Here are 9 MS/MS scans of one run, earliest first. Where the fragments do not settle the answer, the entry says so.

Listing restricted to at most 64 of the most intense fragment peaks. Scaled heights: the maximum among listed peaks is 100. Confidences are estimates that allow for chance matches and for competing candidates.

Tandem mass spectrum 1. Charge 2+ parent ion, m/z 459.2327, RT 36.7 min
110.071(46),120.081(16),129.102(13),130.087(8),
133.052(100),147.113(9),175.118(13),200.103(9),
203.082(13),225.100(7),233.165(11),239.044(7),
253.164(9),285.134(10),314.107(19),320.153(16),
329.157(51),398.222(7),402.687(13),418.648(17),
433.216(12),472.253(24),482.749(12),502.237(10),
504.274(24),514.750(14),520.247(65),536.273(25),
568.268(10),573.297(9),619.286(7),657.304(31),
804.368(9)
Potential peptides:
- LFHSGNSR - secure, 99%
Formula: C39H60N14O12 | Bonds covered: 5 of 7 | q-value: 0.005 | Measured neutral mass: 916.451 Da
Fragment assignments: {"110.071": "H immonium", "120.081": "F immonium", "175.118": "y1+", "233.165": "a2+", "285.134": "int(FH)", "320.153": "b6-NH3++", "329.157": "y6++", "398.222": "b3+", "402.687": "y7++", "433.216": "y4+", "502.237": "y5-H2O+", "520.247": "y5+", "657.304": "y6+", "804.368": "y7+"}

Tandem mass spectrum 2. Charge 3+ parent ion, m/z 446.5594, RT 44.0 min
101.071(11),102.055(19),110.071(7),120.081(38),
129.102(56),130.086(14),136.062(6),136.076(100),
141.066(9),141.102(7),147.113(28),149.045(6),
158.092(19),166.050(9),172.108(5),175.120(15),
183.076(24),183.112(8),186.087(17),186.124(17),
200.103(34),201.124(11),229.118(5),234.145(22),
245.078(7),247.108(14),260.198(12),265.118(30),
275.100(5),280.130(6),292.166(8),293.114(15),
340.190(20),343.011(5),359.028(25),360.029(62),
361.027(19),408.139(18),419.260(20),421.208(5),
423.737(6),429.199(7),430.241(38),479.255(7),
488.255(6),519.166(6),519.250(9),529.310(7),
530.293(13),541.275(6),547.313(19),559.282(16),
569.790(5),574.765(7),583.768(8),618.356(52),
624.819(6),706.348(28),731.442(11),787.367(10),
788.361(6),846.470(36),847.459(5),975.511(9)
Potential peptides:
- AQYEDIAQK(cam)SK - probable, 90%
Formula: C57H92N16O21 | Bonds covered: 9 of 10 | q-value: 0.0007 | Measured neutral mass: 1336.656 Da
Fragment assignments: {"101.071": "Q immonium", "102.055": "E immonium", "129.102": "y1-H2O+", "130.086": "y1-NH3+", "136.076": "Y immonium", "147.113": "y1+", "172.108": "a2+", "183.076": "b2-NH3+", "200.103": "b2+", "234.145": "y2+", "408.139": "int(YED)", "419.260": "y3+", "423.737": "y7++", "429.199": "int(EDIA)", "479.255": "y8-H2O++", "488.255": "y8++", "529.310": "y4-H2O+", "530.293": "y4-NH3+", "547.313": "y4+", "569.790": "y9++", "618.356": "y5+", "624.819": "y10-H2O++", "731.442": "y6+", "846.470": "y7+", "975.511": "y8+"}

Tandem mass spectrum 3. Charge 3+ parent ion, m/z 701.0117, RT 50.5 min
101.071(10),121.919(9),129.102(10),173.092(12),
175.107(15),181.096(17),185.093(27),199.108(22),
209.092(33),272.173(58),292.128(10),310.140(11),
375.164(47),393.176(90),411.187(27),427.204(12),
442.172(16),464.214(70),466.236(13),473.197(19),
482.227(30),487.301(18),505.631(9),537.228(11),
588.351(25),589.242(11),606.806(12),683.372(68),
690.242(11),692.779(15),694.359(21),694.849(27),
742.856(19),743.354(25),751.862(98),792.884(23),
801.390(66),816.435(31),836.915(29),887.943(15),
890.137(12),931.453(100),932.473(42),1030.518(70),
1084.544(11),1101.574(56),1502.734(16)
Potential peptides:
- EPTTAVN(deam)GTQAVDNNTSKPR - probable, 90%
- EPTTAVNGTQ(deam)AVDNNTSKPR - outside chance, 10%
Same sequence; the site is what is uncertain.
Formula: C85H141N27O35 | Bonds covered: 11 of 19 | Measured neutral mass: 2100.013 Da
Fragment assignments for the leading candidate: {"101.071": "Q immonium", "173.092": "int(TA)", "199.108": "a2+", "209.092": "b2-H2O+", "272.173": "y2+", "310.140": "b3-H2O+", "411.187": "b4-H2O+", "466.236": "y8++", "482.227": "b5-H2O+", "487.301": "y4+", "588.351": "y5+", "606.806": "y11-NH3++", "694.359": "y13++", "742.856": "y14-H2O++", "743.354": "y14-NH3++", "751.862": "y14++", "792.884": "y15-NH3++", "801.390": "y15++", "816.435": "y7+", "836.915": "y16++", "931.453": "y8+", "1030.518": "y9+", "1084.544": "y10-NH3+", "1101.574": "y10+", "1502.734": "y14+"}

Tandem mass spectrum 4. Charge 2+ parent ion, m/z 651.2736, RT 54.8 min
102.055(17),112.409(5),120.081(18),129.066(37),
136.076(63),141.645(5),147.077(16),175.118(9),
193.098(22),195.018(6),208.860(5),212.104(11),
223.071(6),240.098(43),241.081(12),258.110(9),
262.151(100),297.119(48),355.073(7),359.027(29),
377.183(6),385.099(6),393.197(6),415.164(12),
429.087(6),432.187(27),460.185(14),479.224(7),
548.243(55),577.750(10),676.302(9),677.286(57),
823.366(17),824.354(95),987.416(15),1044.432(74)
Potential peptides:
- EQGYFEGNN(deam)SR - probable, 95%
Formula: C54H76N16O22 | Bonds covered: 7 of 10 | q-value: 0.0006 | Measured neutral mass: 1300.533 Da
Fragment assignments: {"102.055": "a1+", "120.081": "F immonium", "136.076": "Y immonium", "175.118": "y1+", "240.098": "b2-H2O+", "241.081": "b2-NH3+", "258.110": "b2+", "262.151": "y2+", "297.119": "b3-H2O+", "460.185": "b4-H2O+", "548.243": "y5+", "577.750": "y10-H2O++", "677.286": "y6+", "824.354": "y7+", "987.416": "y8+", "1044.432": "y9+"}

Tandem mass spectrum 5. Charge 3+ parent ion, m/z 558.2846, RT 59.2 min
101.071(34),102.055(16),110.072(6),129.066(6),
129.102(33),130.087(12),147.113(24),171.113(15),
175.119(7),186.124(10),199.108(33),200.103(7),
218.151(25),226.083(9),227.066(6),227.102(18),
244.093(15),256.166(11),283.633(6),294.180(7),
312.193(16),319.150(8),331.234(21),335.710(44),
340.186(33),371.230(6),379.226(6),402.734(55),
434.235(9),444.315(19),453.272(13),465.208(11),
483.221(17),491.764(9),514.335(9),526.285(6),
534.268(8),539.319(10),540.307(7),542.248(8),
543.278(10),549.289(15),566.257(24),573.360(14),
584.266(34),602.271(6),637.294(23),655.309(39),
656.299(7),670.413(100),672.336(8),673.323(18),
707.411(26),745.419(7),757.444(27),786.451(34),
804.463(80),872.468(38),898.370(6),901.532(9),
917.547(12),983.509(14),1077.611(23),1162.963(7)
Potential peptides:
- Q(deam)NKETAQDSPELLAK - uncertain, 60%
- QN(deam)KETAQDSPELLAK - uncertain, 40%
Same sequence; the site is what is uncertain.
Measured neutral mass: 1671.832 Da
Fragment assignments for the leading candidate: {"101.071": "Q immonium", "102.055": "a1+", "129.102": "y1-H2O+", "130.087": "y1-NH3+", "147.113": "y1+", "199.108": "int(PE-CO)", "200.103": "int(AQ)", "218.151": "y2+", "226.083": "b2-H2O+", "227.066": "b2-NH3+", "227.102": "int(PE)", "244.093": "b2+", "331.234": "y3+", "335.710": "y6++", "340.186": "int(PEL)", "379.226": "y7++", "444.315": "y4+", "453.272": "int(PELL)", "483.221": "b4-H2O+", "491.764": "y9-H2O++", "573.360": "y5+", "584.266": "b5-H2O+", "602.271": "b5+", "655.309": "b6-H2O+", "670.413": "y6+", "673.323": "b6+", "757.444": "y7+", "872.468": "y8+", "983.509": "y9-NH3+"}

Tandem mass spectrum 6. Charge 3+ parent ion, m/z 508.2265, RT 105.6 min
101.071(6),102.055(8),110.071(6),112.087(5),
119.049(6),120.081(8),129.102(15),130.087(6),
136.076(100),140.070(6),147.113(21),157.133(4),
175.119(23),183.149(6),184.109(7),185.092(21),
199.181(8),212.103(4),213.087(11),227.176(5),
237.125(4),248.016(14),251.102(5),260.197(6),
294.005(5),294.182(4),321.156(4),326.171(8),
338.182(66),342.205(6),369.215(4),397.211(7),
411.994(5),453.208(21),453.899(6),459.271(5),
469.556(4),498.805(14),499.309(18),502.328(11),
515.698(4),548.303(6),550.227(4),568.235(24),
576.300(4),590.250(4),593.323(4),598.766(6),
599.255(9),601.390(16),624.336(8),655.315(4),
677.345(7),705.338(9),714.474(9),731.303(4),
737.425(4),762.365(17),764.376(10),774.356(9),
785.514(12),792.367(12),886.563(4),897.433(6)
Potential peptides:
- DPIIIESYDDYR plus an aluminium ion in place of three protons (+23.958 Da), site not determined - probable, 90%
Measured neutral mass: 1521.658 Da
Fragment assignments: {"112.087": "R-NH3 immonium", "136.076": "Y immonium", "175.119": "y1+", "185.092": "a2+", "199.181": "int(II-CO)", "213.087": "b2+", "227.176": "int(II)", "251.102": "int(SY)", "321.156": "y2-NH3+", "326.171": "b3+", "338.182": "y2+", "453.208": "y3+", "550.227": "y4-H2O+", "568.235": "y4+", "590.250": "y9-H2O++", "599.255": "y9++", "677.345": "a6+", "705.338": "b6+", "731.303": "y5+", "764.376": "a7+", "774.356": "b7-H2O+", "792.367": "b7+"}

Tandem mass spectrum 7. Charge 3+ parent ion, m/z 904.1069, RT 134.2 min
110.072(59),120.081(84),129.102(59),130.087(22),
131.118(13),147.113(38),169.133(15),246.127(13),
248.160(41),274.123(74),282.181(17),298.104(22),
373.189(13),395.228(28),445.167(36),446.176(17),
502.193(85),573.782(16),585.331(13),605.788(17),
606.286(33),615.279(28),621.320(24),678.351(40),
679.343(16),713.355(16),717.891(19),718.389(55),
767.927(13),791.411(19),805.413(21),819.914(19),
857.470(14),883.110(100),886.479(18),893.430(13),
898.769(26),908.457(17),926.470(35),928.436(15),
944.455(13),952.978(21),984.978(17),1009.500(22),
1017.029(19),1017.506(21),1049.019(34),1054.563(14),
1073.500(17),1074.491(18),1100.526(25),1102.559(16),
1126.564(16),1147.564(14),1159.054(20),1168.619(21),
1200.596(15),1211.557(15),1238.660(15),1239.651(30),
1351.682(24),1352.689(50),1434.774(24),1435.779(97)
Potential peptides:
- AN(-nh3)EFGIKLEDVSITHM(ox)TFGPEFTK - favoured, 70%
Measured neutral mass: 2709.299 Da
Fragment assignments: {"110.072": "H immonium", "120.081": "F immonium", "129.102": "y1-H2O+", "130.087": "y1-NH3+", "147.113": "y1+", "248.160": "y2+", "298.104": "b3+", "395.228": "y3+", "445.167": "b4+", "502.193": "b5+", "573.782": "y10-CH4SO++", "605.788": "y10++", "615.279": "b6+", "621.320": "y5+", "678.351": "y6+", "908.457": "y8-H2O+", "926.470": "y8+", "1009.500": "y9-CH4SO+", "1073.500": "y9+", "1100.526": "b10+"}

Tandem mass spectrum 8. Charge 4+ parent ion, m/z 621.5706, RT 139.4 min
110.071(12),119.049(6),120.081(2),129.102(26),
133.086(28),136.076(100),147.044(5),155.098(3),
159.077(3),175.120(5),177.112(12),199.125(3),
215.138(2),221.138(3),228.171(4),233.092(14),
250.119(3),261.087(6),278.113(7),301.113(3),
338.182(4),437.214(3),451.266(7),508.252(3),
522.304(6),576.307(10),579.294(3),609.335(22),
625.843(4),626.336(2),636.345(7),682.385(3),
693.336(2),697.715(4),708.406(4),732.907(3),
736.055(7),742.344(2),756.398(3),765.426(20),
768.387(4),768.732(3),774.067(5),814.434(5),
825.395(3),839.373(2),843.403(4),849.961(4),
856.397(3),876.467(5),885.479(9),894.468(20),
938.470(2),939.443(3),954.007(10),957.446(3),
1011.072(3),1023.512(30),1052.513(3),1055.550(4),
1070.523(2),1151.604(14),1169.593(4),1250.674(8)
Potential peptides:
- YNN(deam)AIHAAYTIVKEEGVSALYR - probable, 95%
Formula: C112H171N29O35 | Bonds covered: 20 of 21 | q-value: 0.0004 | Measured neutral mass: 2482.253 Da
Fragment assignments: {"110.071": "H immonium", "136.076": "Y immonium", "159.077": "int(SA)", "175.120": "y1+", "215.138": "int(TI)", "228.171": "int(VK)", "250.119": "a2+", "261.087": "b2-NH3+", "278.113": "b2+", "301.113": "int(NN(deam)A)", "338.182": "y2+", "437.214": "int(N(deam)AIH)", "451.266": "y3+", "522.304": "y4+", "576.307": "y10++", "609.335": "y5+", "625.843": "y11++", "636.345": "y17+++", "682.385": "y12++", "697.715": "y19+++", "708.406": "y6+", "732.907": "y13++", "736.055": "y20+++", "765.426": "y7+", "774.067": "y21+++", "814.434": "y14++", "839.373": "b8-NH3+", "849.961": "y15++", "856.397": "b8+", "876.467": "y8-H2O+", "885.479": "y16++", "894.468": "y8+", "954.007": "y17++", "1023.512": "y9+", "1151.604": "y10+", "1250.674": "y11+"}

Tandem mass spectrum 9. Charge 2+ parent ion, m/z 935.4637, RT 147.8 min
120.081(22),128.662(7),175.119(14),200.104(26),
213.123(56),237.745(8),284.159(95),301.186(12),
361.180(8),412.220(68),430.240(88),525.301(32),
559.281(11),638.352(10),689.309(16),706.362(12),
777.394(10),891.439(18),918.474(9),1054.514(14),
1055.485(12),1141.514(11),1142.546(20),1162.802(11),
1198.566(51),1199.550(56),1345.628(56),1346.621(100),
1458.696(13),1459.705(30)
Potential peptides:
- (fo)-LAAQIFGSYNAFEPASR - probable, 85%
Formula: C85H124N22O26 | Bonds covered: 13 of 16 | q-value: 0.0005 | Measured neutral mass: 1868.913 Da
Fragment assignments: {"120.081": "F immonium", "175.119": "y1+", "200.104": "int(AQ)", "213.123": "b2+", "284.159": "b3+", "412.220": "b4+", "430.240": "y4+", "525.301": "b5+", "559.281": "y5+", "706.362": "y6+", "777.394": "y7+", "891.439": "y8+", "1054.514": "y9+", "1141.514": "y10+", "1198.566": "y11+", "1345.628": "y12+", "1458.696": "y13+"}

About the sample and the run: The origin of the sample is Saccharomyces cerevisiae. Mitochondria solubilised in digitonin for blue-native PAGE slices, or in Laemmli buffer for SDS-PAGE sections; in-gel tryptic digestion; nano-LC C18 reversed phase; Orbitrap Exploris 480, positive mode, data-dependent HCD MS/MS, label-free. Experimental condition: material: mitochondria. Protein cleavage by trypsin. MS used: Orbitrap Exploris 480.